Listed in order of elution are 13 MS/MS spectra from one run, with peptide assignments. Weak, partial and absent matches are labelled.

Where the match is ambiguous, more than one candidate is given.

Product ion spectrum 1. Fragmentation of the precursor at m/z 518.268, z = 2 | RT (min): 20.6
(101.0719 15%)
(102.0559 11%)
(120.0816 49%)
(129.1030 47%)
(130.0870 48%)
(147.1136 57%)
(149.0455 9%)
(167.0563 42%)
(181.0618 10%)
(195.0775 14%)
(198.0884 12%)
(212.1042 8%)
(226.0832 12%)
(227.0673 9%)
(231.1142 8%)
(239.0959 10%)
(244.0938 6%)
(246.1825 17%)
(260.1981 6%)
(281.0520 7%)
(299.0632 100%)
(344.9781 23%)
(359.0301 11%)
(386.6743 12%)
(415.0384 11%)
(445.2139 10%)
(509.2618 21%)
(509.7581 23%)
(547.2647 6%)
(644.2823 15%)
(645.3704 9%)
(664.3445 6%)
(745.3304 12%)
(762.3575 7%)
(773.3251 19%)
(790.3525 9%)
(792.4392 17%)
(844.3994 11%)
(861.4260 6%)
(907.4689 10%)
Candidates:
#1 QDFNREVK (99%)
PTMs: none; Matched intensity: 58%; Measured neutral mass: 1034.521 Da; Specificity: one end was not made by the enzyme; Residues whose order the peaks leave open: N4-E6
Explained peaks:
(101.0719 15%) "a1"
(102.0559 11%) "immonium E"
(120.0816 49%) "immonium F"
(129.1030 47%) "y1-H2O"
(130.0870 48%) "y1-NH3"
(147.1136 57%) "y1"
(149.0455 9%) "none"
(167.0563 42%) "none"
(181.0618 10%) "none"
(195.0775 14%) "none"
(198.0884 12%) "none"
(212.1042 8%) "none"
(226.0832 12%) "b2-H2O"
(227.0673 9%) "b2-NH3"
(231.1142 8%) "none"
(239.0959 10%) "none"
(244.0938 6%) "b2"
(246.1825 17%) "y2"
(260.1981 6%) "none"
(281.0520 7%) "none"
(299.0632 100%) "none"
(344.9781 23%) "none"
(359.0301 11%) "none"
(386.6743 12%) "b6-H2O 2+"
(415.0384 11%) "none"
(445.2139 10%) "b7 2+"
(509.2618 21%) "parent-H2O 2+"
(509.7581 23%) "parent-NH3 2+"
(547.2647 6%) "int(FNRE)"
(644.2823 15%) "b5-NH3"
(645.3704 9%) "y5"
(664.3445 6%) "none"
(745.3304 12%) "none"
(762.3575 7%) "a6"
(773.3251 19%) "b6-NH3"
(790.3525 9%) "b6"
(792.4392 17%) "y6"
(844.3994 11%) "none"
(861.4260 6%) "none"
(907.4689 10%) "y7"

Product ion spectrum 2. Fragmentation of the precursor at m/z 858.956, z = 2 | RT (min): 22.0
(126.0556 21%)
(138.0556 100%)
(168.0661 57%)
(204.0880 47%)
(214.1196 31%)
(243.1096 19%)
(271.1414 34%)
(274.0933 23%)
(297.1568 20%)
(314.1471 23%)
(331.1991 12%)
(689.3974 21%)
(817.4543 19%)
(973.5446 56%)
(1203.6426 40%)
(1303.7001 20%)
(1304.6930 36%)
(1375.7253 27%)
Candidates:
#1 VNGAATTQ(deam)GVQTTRPSK (98%)
PTMs: deamidation on Q8; Matched intensity: 53%; Measured neutral mass: 1715.897 Da; Residues whose order the peaks leave open: V1-N2, T7-Q8, G9-V10, T12-R14, P15-K17
Explained peaks:
(126.0556 21%) "none"
(138.0556 100%) "none"
(168.0661 57%) "none"
(204.0880 47%) "none"
(214.1196 31%) "b2"
(243.1096 19%) "int(NGA)"
(271.1414 34%) "b3"
(274.0933 23%) "none"
(297.1568 20%) "none"
(314.1471 23%) "int(NGAA)"
(331.1991 12%) "y3"
(689.3974 21%) "y6"
(817.4543 19%) "y7"
(973.5446 56%) "y9"
(1203.6426 40%) "y11"
(1303.7001 20%) "none"
(1304.6930 36%) "y12"
(1375.7253 27%) "y13"

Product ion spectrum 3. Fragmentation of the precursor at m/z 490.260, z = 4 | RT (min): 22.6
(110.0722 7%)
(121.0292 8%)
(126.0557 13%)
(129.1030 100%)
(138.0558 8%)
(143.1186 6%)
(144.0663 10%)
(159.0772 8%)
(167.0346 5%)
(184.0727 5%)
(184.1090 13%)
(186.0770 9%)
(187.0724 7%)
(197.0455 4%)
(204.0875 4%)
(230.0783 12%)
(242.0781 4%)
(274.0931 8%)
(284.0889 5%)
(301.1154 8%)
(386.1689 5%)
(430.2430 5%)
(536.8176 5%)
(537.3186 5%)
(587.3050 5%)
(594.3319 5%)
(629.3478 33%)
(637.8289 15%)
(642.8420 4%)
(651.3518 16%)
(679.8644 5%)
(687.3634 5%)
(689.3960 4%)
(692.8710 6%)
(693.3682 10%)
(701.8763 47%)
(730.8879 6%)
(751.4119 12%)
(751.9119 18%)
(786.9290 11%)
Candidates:
#1 (cam)-VNDAVTNDRVQTTRPSK (35%)
Measured neutral mass: 1957.011 Da
Explained peaks:
(110.0722 7%) "none"
(121.0292 8%) "none"
(126.0557 13%) "none"
(129.1030 100%) "a1"
(138.0558 8%) "none"
(143.1186 6%) "none"
(144.0663 10%) "none"
(159.0772 8%) "int(DA-CO)"
(167.0346 5%) "none"
(184.0727 5%) "none"
(184.1090 13%) "none"
(186.0770 9%) "none"
(187.0724 7%) "int(DA)"
(197.0455 4%) "none"
(204.0875 4%) "none"
(230.0783 12%) "int(ND)"
(242.0781 4%) "none"
(274.0931 8%) "none"
(284.0889 5%) "none"
(301.1154 8%) "int(NDA)"
(386.1689 5%) "b3"
(430.2430 5%) "none"
(536.8176 5%) "y9 2+"
(537.3186 5%) "y9 2+ 13C"
(587.3050 5%) "none"
(594.3319 5%) "y10 2+"
(629.3478 33%) "none"
(637.8289 15%) "none"
(642.8420 4%) "y11-NH3 2+"
(651.3518 16%) "y11 2+"
(679.8644 5%) "none"
(687.3634 5%) "none"
(689.3960 4%) "y6"
(692.8710 6%) "y12-H2O 2+"
(693.3682 10%) "y12-NH3 2+"
(701.8763 47%) "y12 2+"
(730.8879 6%) "none"
(751.4119 12%) "y13 2+"
(751.9119 18%) "y13 2+ 13C"
(786.9290 11%) "y14 2+"

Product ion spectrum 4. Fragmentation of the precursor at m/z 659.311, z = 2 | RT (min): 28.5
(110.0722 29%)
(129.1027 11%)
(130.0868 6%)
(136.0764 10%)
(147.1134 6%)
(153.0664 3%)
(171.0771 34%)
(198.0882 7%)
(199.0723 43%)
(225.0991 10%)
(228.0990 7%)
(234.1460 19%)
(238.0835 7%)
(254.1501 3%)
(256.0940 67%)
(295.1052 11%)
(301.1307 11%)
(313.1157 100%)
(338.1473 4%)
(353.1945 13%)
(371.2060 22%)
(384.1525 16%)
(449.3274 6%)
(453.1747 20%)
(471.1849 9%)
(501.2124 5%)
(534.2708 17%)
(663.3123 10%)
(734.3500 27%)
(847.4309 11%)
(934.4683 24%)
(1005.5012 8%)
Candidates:
#1 (+26)-DGGGASLAEYHSK (90%)
PTMs: an acetaldehyde adduct on the N-terminus; Matched intensity: 96%; Measured neutral mass: 1316.607 Da; Residues whose order the peaks leave open: D1-G2
Explained peaks:
(110.0722 29%) "immonium H"
(129.1027 11%) "y1-H2O"
(130.0868 6%) "y1-NH3"
(136.0764 10%) "immonium Y"
(147.1134 6%) "y1"
(153.0664 3%) "none"
(171.0771 34%) "a2"
(198.0882 7%) "none"
(199.0723 43%) "b2"
(225.0991 10%) "int(HS)"
(228.0990 7%) "a3"
(234.1460 19%) "y2"
(238.0835 7%) "b3-H2O"
(254.1501 3%) "none"
(256.0940 67%) "b3"
(295.1052 11%) "b4-H2O"
(301.1307 11%) "int(YH)"
(313.1157 100%) "b4"
(338.1473 4%) "none"
(353.1945 13%) "y3-H2O"
(371.2060 22%) "y3"
(384.1525 16%) "b5"
(449.3274 6%) "none"
(453.1747 20%) "b6-H2O"
(471.1849 9%) "b6"
(501.2124 5%) "int(AEYH)"
(534.2708 17%) "y4"
(663.3123 10%) "y5"
(734.3500 27%) "y6"
(847.4309 11%) "y7"
(934.4683 24%) "y8"
(1005.5012 8%) "y9"

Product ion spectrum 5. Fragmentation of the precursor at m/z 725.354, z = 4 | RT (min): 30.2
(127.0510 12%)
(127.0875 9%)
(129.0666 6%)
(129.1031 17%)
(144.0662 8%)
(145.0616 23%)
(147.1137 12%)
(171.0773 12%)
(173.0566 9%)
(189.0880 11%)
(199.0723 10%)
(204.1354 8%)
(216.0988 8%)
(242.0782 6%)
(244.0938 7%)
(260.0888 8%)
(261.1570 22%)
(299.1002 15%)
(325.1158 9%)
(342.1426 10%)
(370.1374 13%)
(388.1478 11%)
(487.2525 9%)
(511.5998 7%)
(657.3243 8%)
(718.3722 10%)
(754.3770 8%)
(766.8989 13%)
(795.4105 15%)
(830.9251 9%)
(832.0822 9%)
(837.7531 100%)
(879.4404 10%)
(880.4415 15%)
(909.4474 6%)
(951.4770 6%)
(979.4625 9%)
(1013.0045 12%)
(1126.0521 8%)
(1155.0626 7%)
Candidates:
#1 GDSGAP(ox)GERGPP(ox)GAAGPP(ox)GLRGGAGPP(ox)GPEGGK (35%)
Measured neutral mass: 2897.387 Da
Explained peaks:
(127.0510 12%) "none"
(127.0875 9%) "none"
(129.0666 6%) "int(GA)"
(129.1031 17%) "y1-H2O"
(144.0662 8%) "none"
(145.0616 23%) "a2"
(147.1137 12%) "y1"
(171.0773 12%) "int(P(ox)G)"
(173.0566 9%) "b2"
(189.0880 11%) "none"
(199.0723 10%) "none"
(204.1354 8%) "y2"
(216.0988 8%) "int(SGA)"
(242.0782 6%) "b3-H2O"
(244.0938 7%) "int(EGG)"
(260.0888 8%) "b3"
(261.1570 22%) "y3"
(299.1002 15%) "b4-H2O"
(325.1158 9%) "none"
(342.1426 10%) "none"
(370.1374 13%) "b5-H2O"
(388.1478 11%) "b5"
(487.2525 9%) "y5"
(511.5998 7%) "y17 3+"
(657.3243 8%) "y7"
(718.3722 10%) "y16 2+"
(754.3770 8%) "y8"
(766.8989 13%) "y17 2+"
(795.4105 15%) "y18 2+"
(830.9251 9%) "y19 2+"
(832.0822 9%) "none"
(837.7531 100%) "y28 3+"
(879.4404 10%) "none"
(880.4415 15%) "y30 3+"
(909.4474 6%) "y31 3+"
(951.4770 6%) "y22 2+"
(979.4625 9%) "none"
(1013.0045 12%) "none"
(1126.0521 8%) "none"
(1155.0626 7%) "none"

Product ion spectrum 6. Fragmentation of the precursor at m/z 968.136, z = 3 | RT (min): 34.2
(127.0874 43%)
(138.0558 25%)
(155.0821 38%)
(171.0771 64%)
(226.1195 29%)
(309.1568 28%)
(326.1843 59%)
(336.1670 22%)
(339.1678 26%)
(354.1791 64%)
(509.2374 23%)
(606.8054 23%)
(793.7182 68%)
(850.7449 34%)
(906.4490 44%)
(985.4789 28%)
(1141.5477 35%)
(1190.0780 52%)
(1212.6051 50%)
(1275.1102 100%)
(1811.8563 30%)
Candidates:
#1 GPAGAP(ox)GPP(ox)GAAGTP(ox)GLQGMP(ox)GERGGP(ox)GGP(ox)GVK (35%)
Measured neutral mass: 2901.386 Da
Explained peaks:
(127.0874 43%) "a2"
(138.0558 25%) "none"
(155.0821 38%) "b2"
(171.0771 64%) "int(P(ox)G)"
(226.1195 29%) "b3"
(309.1568 28%) "none"
(326.1843 59%) "a5"
(336.1670 22%) "b5-H2O"
(339.1678 26%) "int(AP(ox)GP)"
(354.1791 64%) "b5"
(509.2374 23%) "int(P(ox)GPP(ox)GA)"
(606.8054 23%) "y13 2+"
(793.7182 68%) "none"
(850.7449 34%) "none"
(906.4490 44%) "y19 2+"
(985.4789 28%) "y21 2+"
(1141.5477 35%) "y25 2+"
(1190.0780 52%) "y26 2+"
(1212.6051 50%) "y13"
(1275.1102 100%) "y28 2+"
(1811.8563 30%) "none"

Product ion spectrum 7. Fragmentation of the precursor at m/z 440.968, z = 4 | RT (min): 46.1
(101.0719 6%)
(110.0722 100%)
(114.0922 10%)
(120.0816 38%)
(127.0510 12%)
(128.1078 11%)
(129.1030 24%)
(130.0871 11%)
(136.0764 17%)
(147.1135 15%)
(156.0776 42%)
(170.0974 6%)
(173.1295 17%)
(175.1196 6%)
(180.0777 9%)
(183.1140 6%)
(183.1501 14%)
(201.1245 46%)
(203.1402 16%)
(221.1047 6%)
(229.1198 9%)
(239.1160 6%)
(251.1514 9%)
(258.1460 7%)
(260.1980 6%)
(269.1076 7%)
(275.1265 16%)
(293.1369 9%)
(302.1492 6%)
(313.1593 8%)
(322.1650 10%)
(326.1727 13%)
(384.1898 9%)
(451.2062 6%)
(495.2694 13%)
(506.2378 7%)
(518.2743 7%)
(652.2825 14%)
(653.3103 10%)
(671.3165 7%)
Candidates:
#1 GDIHTFPLDLSNSAHH (90%)
PTMs: none; Matched intensity: 62%; Measured neutral mass: 1759.843 Da; Specificity: one end was not made by the enzyme; Residues whose order the peaks leave open: G1-F6, P7-L10, S11-N12, S13-A14
Explained peaks:
(101.0719 6%) "none"
(110.0722 100%) "immonium H"
(114.0922 10%) "none"
(120.0816 38%) "immonium F"
(127.0510 12%) "none"
(128.1078 11%) "none"
(129.1030 24%) "none"
(130.0871 11%) "none"
(136.0764 17%) "none"
(147.1135 15%) "none"
(156.0776 42%) "y1"
(170.0974 6%) "none"
(173.1295 17%) "int(LS-CO)"
(175.1196 6%) "none"
(180.0777 9%) "none"
(183.1140 6%) "int(LS-H2O)"
(183.1501 14%) "none"
(201.1245 46%) "int(LS)"
(203.1402 16%) "none"
(221.1047 6%) "int(HT-H2O)"
(229.1198 9%) "int(DI)"
(239.1160 6%) "int(HT)"
(251.1514 9%) "int(IH)"
(258.1460 7%) "a3"
(260.1980 6%) "none"
(269.1076 7%) "none"
(275.1265 16%) "y2-H2O"
(293.1369 9%) "y2"
(302.1492 6%) "none"
(313.1593 8%) "none"
(322.1650 10%) "none"
(326.1727 13%) "int(PLD)"
(384.1898 9%) "none"
(451.2062 6%) "y4"
(495.2694 13%) "none"
(506.2378 7%) "b5-H2O"
(518.2743 7%) "none"
(652.2825 14%) "y6"
(653.3103 10%) "b6-H2O"
(671.3165 7%) "b6"

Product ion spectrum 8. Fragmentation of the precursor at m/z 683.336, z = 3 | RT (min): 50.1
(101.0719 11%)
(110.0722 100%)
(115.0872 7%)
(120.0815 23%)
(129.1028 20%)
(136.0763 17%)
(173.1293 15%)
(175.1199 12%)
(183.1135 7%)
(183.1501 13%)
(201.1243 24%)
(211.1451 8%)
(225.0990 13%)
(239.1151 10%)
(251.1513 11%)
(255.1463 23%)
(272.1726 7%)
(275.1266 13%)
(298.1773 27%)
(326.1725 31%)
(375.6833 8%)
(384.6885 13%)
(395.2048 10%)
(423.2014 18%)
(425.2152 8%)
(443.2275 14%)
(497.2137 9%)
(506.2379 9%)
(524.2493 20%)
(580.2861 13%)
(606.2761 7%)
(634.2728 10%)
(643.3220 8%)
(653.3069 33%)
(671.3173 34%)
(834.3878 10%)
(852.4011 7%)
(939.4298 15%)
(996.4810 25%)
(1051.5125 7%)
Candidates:
#1 GDIHTFPLDLSNSAHHSLS (99%)
PTMs: none; Matched intensity: 73%; Measured neutral mass: 2046.986 Da; Specificity: one end was not made by the enzyme; Residues whose order the peaks leave open: G1-H4, L8-D9, N12-A14, H16-S19
Explained peaks:
(101.0719 11%) "none"
(110.0722 100%) "immonium H"
(115.0872 7%) "none"
(120.0815 23%) "immonium F"
(129.1028 20%) "none"
(136.0763 17%) "none"
(173.1293 15%) "none"
(175.1199 12%) "none"
(183.1135 7%) "none"
(183.1501 13%) "int(PL-CO)"
(201.1243 24%) "y2-H2O"
(211.1451 8%) "int(PL)"
(225.0990 13%) "int(HS)"
(239.1151 10%) "int(HT)"
(251.1513 11%) "int(IH)"
(255.1463 23%) "none"
(272.1726 7%) "none"
(275.1266 13%) "int(HH)"
(298.1773 27%) "none"
(326.1725 31%) "int(PLD)"
(375.6833 8%) "b7-H2O 2+"
(384.6885 13%) "b7 2+"
(395.2048 10%) "a4"
(423.2014 18%) "b4"
(425.2152 8%) "y4-H2O"
(443.2275 14%) "y4"
(497.2137 9%) "none"
(506.2379 9%) "b5-H2O"
(524.2493 20%) "b5"
(580.2861 13%) "y5"
(606.2761 7%) "none"
(634.2728 10%) "none"
(643.3220 8%) "a6"
(653.3069 33%) "b6-H2O"
(671.3173 34%) "b6"
(834.3878 10%) "y8-H2O"
(852.4011 7%) "y8"
(939.4298 15%) "y9"
(996.4810 25%) "b9"
(1051.5125 7%) "none"

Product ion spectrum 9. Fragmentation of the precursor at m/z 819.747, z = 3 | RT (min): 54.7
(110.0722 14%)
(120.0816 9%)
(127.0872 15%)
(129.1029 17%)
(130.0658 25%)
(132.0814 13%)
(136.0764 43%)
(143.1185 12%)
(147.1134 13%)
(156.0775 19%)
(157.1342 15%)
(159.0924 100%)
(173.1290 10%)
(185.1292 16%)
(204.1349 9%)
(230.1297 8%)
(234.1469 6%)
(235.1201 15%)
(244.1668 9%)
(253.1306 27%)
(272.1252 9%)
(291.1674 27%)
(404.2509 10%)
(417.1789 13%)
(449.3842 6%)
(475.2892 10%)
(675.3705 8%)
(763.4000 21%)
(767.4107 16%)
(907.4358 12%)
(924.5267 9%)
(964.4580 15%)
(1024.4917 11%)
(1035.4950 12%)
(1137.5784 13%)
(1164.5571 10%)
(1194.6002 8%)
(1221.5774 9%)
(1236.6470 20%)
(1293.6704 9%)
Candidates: unknown
Measured neutral mass: 2456.219 Da

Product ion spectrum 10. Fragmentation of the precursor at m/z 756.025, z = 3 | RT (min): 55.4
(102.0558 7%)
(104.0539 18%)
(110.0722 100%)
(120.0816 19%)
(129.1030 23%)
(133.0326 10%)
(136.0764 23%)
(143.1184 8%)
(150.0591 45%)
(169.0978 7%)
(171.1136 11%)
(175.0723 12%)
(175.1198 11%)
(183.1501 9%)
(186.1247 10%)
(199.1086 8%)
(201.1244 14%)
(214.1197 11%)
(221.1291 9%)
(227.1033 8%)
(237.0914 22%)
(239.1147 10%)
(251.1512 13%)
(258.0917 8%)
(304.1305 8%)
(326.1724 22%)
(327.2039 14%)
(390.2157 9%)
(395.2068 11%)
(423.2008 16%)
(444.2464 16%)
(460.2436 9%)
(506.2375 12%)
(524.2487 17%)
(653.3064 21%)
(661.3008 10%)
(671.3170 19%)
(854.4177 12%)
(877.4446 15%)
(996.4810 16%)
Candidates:
#1 GDIHTFPLDLSNSAHHSLSSM (85%)
PTMs: none; Matched intensity: 62%; Measured neutral mass: 2265.053 Da; Specificity: one end was not made by the enzyme; Residues whose order the peaks leave open: G1-H4, P7-D9, L10-H15, H16-S19
Explained peaks:
(102.0558 7%) "none"
(104.0539 18%) "immonium M"
(110.0722 100%) "immonium H"
(120.0816 19%) "immonium F"
(129.1030 23%) "none"
(133.0326 10%) "none"
(136.0764 23%) "none"
(143.1184 8%) "none"
(150.0591 45%) "y1"
(169.0978 7%) "none"
(171.1136 11%) "none"
(175.0723 12%) "int(SS)"
(175.1198 11%) "none"
(183.1501 9%) "none"
(186.1247 10%) "none"
(199.1086 8%) "none"
(201.1244 14%) "int(LS)"
(214.1197 11%) "none"
(221.1291 9%) "none"
(227.1033 8%) "none"
(237.0914 22%) "y2"
(239.1147 10%) "int(HT)"
(251.1512 13%) "int(IH)"
(258.0917 8%) "none"
(304.1305 8%) "none"
(326.1724 22%) "int(PLD)"
(327.2039 14%) "none"
(390.2157 9%) "none"
(395.2068 11%) "a4"
(423.2008 16%) "b4"
(444.2464 16%) "none"
(460.2436 9%) "none"
(506.2375 12%) "b5-H2O"
(524.2487 17%) "b5"
(653.3064 21%) "b6-H2O"
(661.3008 10%) "y6"
(671.3170 19%) "b6"
(854.4177 12%) "none"
(877.4446 15%) "none"
(996.4810 16%) "b9"

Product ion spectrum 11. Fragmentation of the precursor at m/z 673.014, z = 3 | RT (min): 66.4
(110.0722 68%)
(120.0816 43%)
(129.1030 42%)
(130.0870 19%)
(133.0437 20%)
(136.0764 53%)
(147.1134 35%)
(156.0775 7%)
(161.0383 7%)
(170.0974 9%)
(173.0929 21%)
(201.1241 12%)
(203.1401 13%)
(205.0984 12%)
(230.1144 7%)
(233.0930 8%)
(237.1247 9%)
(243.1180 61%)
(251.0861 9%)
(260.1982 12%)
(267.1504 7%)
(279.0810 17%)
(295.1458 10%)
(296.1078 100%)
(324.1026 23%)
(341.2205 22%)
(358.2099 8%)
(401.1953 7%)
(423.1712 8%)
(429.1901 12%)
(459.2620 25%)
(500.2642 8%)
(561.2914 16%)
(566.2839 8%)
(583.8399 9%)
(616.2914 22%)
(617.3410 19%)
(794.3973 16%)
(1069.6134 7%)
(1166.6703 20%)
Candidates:
#1 C(cam)YVSGFHPPEIEIDLLK (90%)
PTMs: carbamidomethylation on C1; Matched intensity: 59%; Measured neutral mass: 2016.020 Da; Specificity: one end was not made by the enzyme; Residues whose order the peaks leave open: C1-Y2, S4-H7, P9-L15
Explained peaks:
(110.0722 68%) "immonium H"
(120.0816 43%) "immonium F"
(129.1030 42%) "y1-H2O"
(130.0870 19%) "y1-NH3"
(133.0437 20%) "a1"
(136.0764 53%) "immonium Y"
(147.1134 35%) "y1"
(156.0775 7%) "none"
(161.0383 7%) "none"
(170.0974 9%) "none"
(173.0929 21%) "none"
(201.1241 12%) "none"
(203.1401 13%) "none"
(205.0984 12%) "int(GF)"
(230.1144 7%) "none"
(233.0930 8%) "none"
(237.1247 9%) "none"
(243.1180 61%) "none"
(251.0861 9%) "none"
(260.1982 12%) "y2"
(267.1504 7%) "none"
(279.0810 17%) "none"
(295.1458 10%) "none"
(296.1078 100%) "a2"
(324.1026 23%) "b2"
(341.2205 22%) "none"
(358.2099 8%) "none"
(401.1953 7%) "none"
(423.1712 8%) "b3"
(429.1901 12%) "int(SGFH)"
(459.2620 25%) "none"
(500.2642 8%) "none"
(561.2914 16%) "none"
(566.2839 8%) "int(PPEIE)"
(583.8399 9%) "y10 2+"
(616.2914 22%) "none"
(617.3410 19%) "none"
(794.3973 16%) "none"
(1069.6134 7%) "y9"
(1166.6703 20%) "y10"

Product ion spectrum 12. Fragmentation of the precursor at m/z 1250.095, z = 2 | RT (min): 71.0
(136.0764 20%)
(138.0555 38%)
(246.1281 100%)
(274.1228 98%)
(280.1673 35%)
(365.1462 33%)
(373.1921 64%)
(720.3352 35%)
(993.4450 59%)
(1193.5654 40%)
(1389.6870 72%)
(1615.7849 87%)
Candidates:
#1 C(cam)LVSNYFPEPVTVSWNC(cam)DALK (90%)
PTMs: carbamidomethylation on C1 and carbamidomethylation on C17; Matched intensity: 89%; Measured neutral mass: 2498.175 Da; Specificity: one end was not made by the enzyme; Residues whose order the peaks leave open: C1-L2, S4-F7, P8-E9, P10-V11, T12-V13, S14-W15, N16-K21
Explained peaks:
(136.0764 20%) "immonium Y"
(138.0555 38%) "none"
(246.1281 100%) "a2"
(274.1228 98%) "b2"
(280.1673 35%) "none"
(365.1462 33%) "int(SNY)"
(373.1921 64%) "b3"
(720.3352 35%) "y6"
(993.4450 59%) "y8"
(1193.5654 40%) "y10"
(1389.6870 72%) "y12"
(1615.7849 87%) "y14"

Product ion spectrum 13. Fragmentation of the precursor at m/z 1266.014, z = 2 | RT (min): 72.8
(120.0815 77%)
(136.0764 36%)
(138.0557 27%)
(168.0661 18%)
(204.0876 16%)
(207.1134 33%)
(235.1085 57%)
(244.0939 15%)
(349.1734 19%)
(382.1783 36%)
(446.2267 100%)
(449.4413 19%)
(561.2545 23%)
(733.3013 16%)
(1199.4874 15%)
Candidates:
#1 AYFMGGEAGDAFDGFDFGDDPSDK (90%)
PTMs: none; Matched intensity: 84%; Measured neutral mass: 2530.013 Da; Specificity: one end was not made by the enzyme; Residues whose order the peaks leave open: A1-Y2, M4-D13, G14-F17, G18-D19, S22-K24
Explained peaks:
(120.0815 77%) "immonium F"
(136.0764 36%) "immonium Y"
(138.0557 27%) "none"
(168.0661 18%) "none"
(204.0876 16%) "none"
(207.1134 33%) "a2"
(235.1085 57%) "b2"
(244.0939 15%) "int(GGE)"
(349.1734 19%) "y3"
(382.1783 36%) "b3"
(446.2267 100%) "y4"
(449.4413 19%) "none"
(561.2545 23%) "y5"
(733.3013 16%) "y7"
(1199.4874 15%) "y11"

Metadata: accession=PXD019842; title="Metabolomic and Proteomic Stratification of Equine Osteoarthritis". Origin (species): Equus caballus. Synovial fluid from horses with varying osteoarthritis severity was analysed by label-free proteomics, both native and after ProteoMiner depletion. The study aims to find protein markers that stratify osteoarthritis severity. The sample: material: synovial fluid; extract: ProteoMiner depleted. Enzyme used for proteolysis: trypsin. The measurements were made on Q Exactive.